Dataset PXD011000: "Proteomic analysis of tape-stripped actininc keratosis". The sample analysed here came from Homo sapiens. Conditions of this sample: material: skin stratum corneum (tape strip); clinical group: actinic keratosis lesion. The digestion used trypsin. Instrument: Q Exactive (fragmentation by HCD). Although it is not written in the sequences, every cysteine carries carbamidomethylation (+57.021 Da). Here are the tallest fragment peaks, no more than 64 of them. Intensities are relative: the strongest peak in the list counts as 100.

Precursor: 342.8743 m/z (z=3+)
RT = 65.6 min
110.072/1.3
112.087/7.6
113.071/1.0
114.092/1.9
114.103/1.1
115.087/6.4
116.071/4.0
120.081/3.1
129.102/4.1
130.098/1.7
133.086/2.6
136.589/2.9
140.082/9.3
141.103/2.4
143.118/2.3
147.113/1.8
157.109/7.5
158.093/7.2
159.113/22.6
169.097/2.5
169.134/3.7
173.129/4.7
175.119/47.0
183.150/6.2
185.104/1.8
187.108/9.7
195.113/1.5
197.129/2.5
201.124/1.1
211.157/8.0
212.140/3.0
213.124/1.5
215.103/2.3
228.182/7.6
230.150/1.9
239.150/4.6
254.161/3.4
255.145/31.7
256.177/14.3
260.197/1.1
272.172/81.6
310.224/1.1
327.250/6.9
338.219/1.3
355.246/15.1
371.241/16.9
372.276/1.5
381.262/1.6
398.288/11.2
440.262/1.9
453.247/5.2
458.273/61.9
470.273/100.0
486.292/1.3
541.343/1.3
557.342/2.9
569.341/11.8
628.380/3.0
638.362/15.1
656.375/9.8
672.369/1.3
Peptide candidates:
1) RVVDVSVPR (confidence 0.99)
Modified residues: none | Theoretical neutral mass: 1025.5982 Da | Precursor error: +2.8 ppm | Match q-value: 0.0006 | From protein: Serpin A12 (SERPINA12, Q8IW75) | Protein positions: 302-310 | Order taken from the database: R1-V2
Peak assignments:
110.072/1.3 "?"
112.087/7.6 "imm R-NH3"
113.071/1.0 "?"
114.092/1.9 "?"
114.103/1.1 "?"
115.087/6.4 "?"
116.071/4.0 "?"
120.081/3.1 "b2-NH3++"
129.102/4.1 "?"
130.098/1.7 "?"
133.086/2.6 "?"
136.589/2.9 "y2++"
140.082/9.3 "?"
141.103/2.4 "?"
143.118/2.3 "?"
147.113/1.8 "?"
157.109/7.5 "y1-H2O+"
158.093/7.2 "y1-NH3+"
159.113/22.6 "internal VS-CO"
169.097/2.5 "internal VS-H2O"
169.134/3.7 "internal VP-CO"
173.129/4.7 "?"
175.119/47.0 "y1+"
183.150/6.2 "?"
185.104/1.8 "?"
187.108/9.7 "internal VS"
195.113/1.5 "?"
197.129/2.5 "internal VP"
201.124/1.1 "?"
211.157/8.0 "?"
212.140/3.0 "?"
213.124/1.5 "?"
215.103/2.3 "internal VD"
228.182/7.6 "a2+"
230.150/1.9 "?"
239.150/4.6 "b2-NH3+"
254.161/3.4 "y2-H2O+"
255.145/31.7 "y2-NH3+"
256.177/14.3 "b2+"
260.197/1.1 "?"
272.172/81.6 "y2+"
310.224/1.1 "?"
327.250/6.9 "a3+"
338.219/1.3 "b3-NH3+"
355.246/15.1 "b3+"
371.241/16.9 "y3+"
372.276/1.5 "?"
381.262/1.6 "?"
398.288/11.2 "?"
440.262/1.9 "y4-H2O+"
453.247/5.2 "b4-NH3+"
458.273/61.9 "y4+"
470.273/100.0 "b4+"
486.292/1.3 "?"
541.343/1.3 "a5+"
557.342/2.9 "y5+"
569.341/11.8 "b5+"
628.380/3.0 "a6+"
638.362/15.1 "b6-H2O+"
656.375/9.8 "b6+"
672.369/1.3 "y6+"